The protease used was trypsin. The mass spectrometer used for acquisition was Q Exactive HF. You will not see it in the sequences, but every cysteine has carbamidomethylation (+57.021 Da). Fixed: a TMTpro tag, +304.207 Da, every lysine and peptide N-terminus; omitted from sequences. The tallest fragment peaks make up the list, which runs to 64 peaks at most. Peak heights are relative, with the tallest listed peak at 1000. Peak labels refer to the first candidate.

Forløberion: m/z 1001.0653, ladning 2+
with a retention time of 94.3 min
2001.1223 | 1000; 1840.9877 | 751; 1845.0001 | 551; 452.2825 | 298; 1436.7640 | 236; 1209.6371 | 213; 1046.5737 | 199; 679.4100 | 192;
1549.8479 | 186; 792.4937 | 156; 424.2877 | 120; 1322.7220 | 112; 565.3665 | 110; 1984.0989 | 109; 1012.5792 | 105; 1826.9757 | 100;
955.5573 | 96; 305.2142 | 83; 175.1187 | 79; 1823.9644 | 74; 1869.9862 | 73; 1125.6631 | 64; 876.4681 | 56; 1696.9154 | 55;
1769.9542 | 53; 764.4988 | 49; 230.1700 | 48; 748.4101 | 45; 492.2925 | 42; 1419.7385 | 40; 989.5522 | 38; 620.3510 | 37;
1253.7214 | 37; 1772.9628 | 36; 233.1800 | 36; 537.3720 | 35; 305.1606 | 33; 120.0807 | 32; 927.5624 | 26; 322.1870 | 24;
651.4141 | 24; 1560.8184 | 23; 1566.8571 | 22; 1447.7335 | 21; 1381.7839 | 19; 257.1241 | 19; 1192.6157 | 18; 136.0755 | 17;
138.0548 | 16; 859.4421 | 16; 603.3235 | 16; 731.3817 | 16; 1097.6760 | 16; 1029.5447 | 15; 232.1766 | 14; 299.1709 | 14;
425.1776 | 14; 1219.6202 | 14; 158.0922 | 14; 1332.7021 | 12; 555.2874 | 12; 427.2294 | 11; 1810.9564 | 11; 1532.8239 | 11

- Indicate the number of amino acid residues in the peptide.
  Residues: 14.

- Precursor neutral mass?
  In daltons, 2000.116, from (m/z − 1.00728) × 2.

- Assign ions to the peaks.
  175.1187	y1
322.1870	y2
492.2925	y4
620.3510	y5
748.4101	y6
876.4681	y7
989.5522	y8
1046.5737	y9
1209.6371	y10
1322.7220	y11
1436.7640	y12
1549.8479	y13
452.2825	b1
565.3665	b2
679.4100	b3
792.4937	b4
955.5573	b5
1012.5792	b6
1125.6631	b7
1253.7214	b8
1381.7839	b9
1566.8571	b11
158.0922	y1-NH3
305.1606	y2-NH3
603.3235	y5-NH3
731.3817	y6-NH3
859.4421	y7-NH3
1029.5447	y9-NH3
1192.6157	y10-NH3
1419.7385	y12-NH3
1532.8239	y13-NH3
424.2877	a1
537.3720	a2
651.4141	a3
764.4988	a4
927.5624	a5
2001.1223	p
257.1241	int QQ
299.1709	int GLQ
427.2294	int GLQQ
120.0807	imm(F)
136.0755	imm(Y)
305.2142	intact tag

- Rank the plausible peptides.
  FINLYGLQQQGIFR
Estimated confidence: 0.99

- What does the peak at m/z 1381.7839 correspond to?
  That peak, m/z 1381.7839, is b9: the first 9 residues (FINLYGLQQ), charge 1+.